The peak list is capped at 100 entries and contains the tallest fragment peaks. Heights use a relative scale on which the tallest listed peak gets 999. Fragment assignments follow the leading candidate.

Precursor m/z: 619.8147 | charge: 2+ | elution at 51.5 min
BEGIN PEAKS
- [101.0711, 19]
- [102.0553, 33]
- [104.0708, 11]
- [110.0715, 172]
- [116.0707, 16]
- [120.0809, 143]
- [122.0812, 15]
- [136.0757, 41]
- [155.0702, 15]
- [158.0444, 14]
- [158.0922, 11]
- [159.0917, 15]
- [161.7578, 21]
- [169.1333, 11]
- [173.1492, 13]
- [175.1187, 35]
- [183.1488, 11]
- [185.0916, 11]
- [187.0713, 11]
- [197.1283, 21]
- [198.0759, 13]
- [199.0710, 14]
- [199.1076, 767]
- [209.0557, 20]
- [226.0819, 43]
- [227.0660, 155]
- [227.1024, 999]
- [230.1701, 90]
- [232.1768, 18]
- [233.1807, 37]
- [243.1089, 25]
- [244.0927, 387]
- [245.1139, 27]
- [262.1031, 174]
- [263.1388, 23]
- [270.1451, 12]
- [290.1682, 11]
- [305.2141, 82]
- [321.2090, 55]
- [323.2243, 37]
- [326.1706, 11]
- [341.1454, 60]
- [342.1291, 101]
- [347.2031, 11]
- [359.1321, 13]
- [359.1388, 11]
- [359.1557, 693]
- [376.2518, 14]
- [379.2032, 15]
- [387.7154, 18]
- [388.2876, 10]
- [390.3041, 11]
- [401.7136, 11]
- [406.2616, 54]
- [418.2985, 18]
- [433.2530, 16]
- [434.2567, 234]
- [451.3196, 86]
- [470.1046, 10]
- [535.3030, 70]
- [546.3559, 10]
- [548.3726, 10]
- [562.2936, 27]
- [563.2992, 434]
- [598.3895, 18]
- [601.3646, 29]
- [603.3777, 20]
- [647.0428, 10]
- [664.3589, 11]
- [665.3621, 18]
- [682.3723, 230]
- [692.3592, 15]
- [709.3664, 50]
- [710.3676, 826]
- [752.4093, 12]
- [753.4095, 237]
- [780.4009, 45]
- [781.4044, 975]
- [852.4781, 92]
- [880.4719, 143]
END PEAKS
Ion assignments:
262.1031 y2 +EN
359.1557 y3 +P
434.2567 b1 +[TMTpro]-E
563.2992 b2 +E
710.3676 b3 +F
781.4044 b4 +A
880.4719 b5 +V
244.0927 y2-18
341.1454 y3-18
342.1291 y3-17
692.3592 b3-18
406.2616 a1
535.3030 a2
682.3723 a3
753.4095 a4
852.4781 a5
169.1333 VP-28 internal
197.1283 VP internal
199.1076 PE-28 internal
227.1024 PE internal
326.1706 VPE internal
102.0553 imm E
120.0809 imm F
305.2141 tag ion
First choice: [TMTpro]-EEFAVPEN 98%
Modifications: a TMTpro tag on the N-terminus | Elemental formula: C49[13C]7H84N10[15N]2O19 | Error: -0.2 ppm | Share of listed intensity explained: 82% | Bond coverage: 6 of 7 | Precursor neutral mass: 1237.615 Da | Termini: one end was not made by the enzyme | Order taken from the database: E7-N8

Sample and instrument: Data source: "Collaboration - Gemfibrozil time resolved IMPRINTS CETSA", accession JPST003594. The sample material stems from Homo sapiens. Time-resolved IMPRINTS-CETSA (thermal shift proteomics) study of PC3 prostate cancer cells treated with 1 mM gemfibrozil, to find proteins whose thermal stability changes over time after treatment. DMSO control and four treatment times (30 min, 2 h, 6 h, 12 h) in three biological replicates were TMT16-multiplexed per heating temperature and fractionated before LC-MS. Conditions of this sample: strain: PC3; fraction: 18. The peptides come from proteins digested with trypsin. Measured on Q Exactive (HCD).